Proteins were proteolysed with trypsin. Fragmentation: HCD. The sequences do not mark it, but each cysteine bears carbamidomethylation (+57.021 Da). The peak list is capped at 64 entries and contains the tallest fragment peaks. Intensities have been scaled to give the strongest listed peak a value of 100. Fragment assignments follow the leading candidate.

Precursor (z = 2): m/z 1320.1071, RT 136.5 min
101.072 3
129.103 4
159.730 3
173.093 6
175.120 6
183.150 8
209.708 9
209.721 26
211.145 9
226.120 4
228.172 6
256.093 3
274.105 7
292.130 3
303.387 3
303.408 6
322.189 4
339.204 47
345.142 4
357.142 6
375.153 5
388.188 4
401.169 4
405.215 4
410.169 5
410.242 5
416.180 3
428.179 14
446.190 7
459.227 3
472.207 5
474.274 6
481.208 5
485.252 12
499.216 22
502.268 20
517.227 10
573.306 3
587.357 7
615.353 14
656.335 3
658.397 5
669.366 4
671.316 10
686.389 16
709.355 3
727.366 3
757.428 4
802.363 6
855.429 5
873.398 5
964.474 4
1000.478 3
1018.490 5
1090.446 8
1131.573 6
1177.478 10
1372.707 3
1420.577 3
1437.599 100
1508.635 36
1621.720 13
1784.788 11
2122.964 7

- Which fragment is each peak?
  y1	175.120
y2	322.189
y3	485.252
y5	671.316
y6	802.363
y7	873.398
y9	1090.446
y10	1177.478
y12	1437.599
y13	1508.635
y14	1621.720
y15	1784.788
y18	2122.964
b2	173.093
b4	375.153
b5	446.190
b6	517.227
b8	727.366
b9	855.429
b10	1018.490
b11	1131.573
y12-NH3	1420.577
b4-H2O	357.142
b5-H2O	428.179
b6-H2O	499.216
b8-H2O	709.355
b10-H2O	1000.478
int(PL-CO)	183.150
int(PL)	211.145
int(ASD-H2O)	256.093
int(ASD)	274.105
int(QY)	292.130
int(PLQ)	339.204
int(ASDA)	345.142
int(LQY)	405.215
int(APLQ)	410.242
int(PLQY)	502.268
int(PLQYL)	615.353
int(PLQYLA)	686.389
immonium Q	101.072

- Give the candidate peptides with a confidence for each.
  1. TASDAAPLQYLAPYSGCAMGEYFR - 99%